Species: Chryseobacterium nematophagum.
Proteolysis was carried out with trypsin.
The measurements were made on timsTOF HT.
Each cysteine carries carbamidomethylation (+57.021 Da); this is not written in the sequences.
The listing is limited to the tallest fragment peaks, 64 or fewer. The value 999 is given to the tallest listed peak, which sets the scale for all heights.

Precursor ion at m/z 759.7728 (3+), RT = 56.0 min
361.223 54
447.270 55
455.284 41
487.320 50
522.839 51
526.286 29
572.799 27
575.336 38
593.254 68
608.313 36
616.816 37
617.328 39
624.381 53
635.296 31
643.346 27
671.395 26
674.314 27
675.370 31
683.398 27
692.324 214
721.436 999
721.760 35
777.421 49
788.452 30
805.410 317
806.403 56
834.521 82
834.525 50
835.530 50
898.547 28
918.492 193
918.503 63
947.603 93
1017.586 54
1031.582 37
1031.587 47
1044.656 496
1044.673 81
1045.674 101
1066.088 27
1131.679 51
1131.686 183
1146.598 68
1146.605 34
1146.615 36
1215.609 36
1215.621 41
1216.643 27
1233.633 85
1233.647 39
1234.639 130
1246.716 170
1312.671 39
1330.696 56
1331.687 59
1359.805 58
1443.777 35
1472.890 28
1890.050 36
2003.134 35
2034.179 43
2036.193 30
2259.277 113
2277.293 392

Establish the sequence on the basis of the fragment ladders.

The precursor has m/z 759.7728 and charge 3+, which gives a neutral mass of 2276.297 Da.

Starting from water plus a proton (19.018), the y series reads from the C-terminus:
y 487.320: +468.302 = a gap of unknown composition
y 624.381: +137.061 = H
y 721.436: +97.055 = P
y 834.521: +113.085 = L/I
y 947.603: +113.082 = L/I
y 1044.656: +97.053 = P
y 1131.686: +87.030 = S
y 1246.716: +115.030 = D
y 1359.805: +113.089 = L/I
y 1472.890: +113.085 = L/I
y 2034.179: +561.289 = a gap of unknown composition
MH+ minus the last y ion: 243.12 = perhaps D + K, or R + S (order unknown)

Reading from the N-terminal end, the b series starts at a proton (1.007):
b 593.254: +592.247 = a gap of unknown composition
b 692.324: +99.070 = V
b 805.410: +113.086 = L/I
b 918.492: +113.082 = L/I
b 1031.582: +113.090 = L/I
b 1146.605: +115.023 = D
b 1233.633: +87.028 = S
b 1330.696: +97.063 = P
b 1443.777: +113.081 = L/I
b 1890.050: +446.273 = a gap of unknown composition
b 2003.134: +113.084 = L/I
Interval from the last b ion to the full peptide (MH+ less H2O): 256.16 = perhaps K + Q (order unknown)

Given the precursor mass, the b ion at 593.254 and the y ion at 2034.179 break bonds that are 349.12 apart: a gap of unknown composition
Given the precursor mass, the b ion at 1890.050 and the y ion at 487.320 break bonds that are 99.06 apart: V

Sequence with mass gaps: (243.12 Da)(349.12 Da)VLLLDSPLLPHVL(256.16 Da). L stands for leucine or isoleucine, which have the same mass.

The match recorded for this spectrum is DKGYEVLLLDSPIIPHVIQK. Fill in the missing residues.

243.12 Da is DK, whose residues add up to 243.122.
349.12 Da is GYE, whose residues add up to 349.127.
256.16 Da is QK, whose residues add up to 256.154.
Peptide mass: 2276.278 Da (calculated).

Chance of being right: 99%
Annotation: y6²⁺ = 361.223; internal IPHV = 447.270; internal EVLL = 455.284; y4 = 487.320; y9²⁺ = 522.839; b5 = 593.254; b11-H2O²⁺ = 608.313; b11²⁺ = 617.328; y5 = 624.381; y12-H2O²⁺ = 671.395; b6-H2O = 674.314; b6 = 692.324; y6 = 721.436; b7 = 805.410; y7 = 834.521; y7 iso1 = 835.530; y16-H2O²⁺ = 898.547; b8 = 918.492; y8 = 947.603; y18²⁺ = 1017.586; b9 = 1031.582; y9 = 1044.656; b19²⁺ = 1066.088; y10 = 1131.686; b10 = 1146.605; b11-H2O = 1215.621; b11 = 1233.633; y11 = 1246.716; b12-H2O = 1312.671; b12 = 1330.696; y12 = 1359.805; b13 = 1443.777; y13 = 1472.890; b17 = 1890.050; b18 = 2003.134; y18 = 2034.179; parent = 2277.293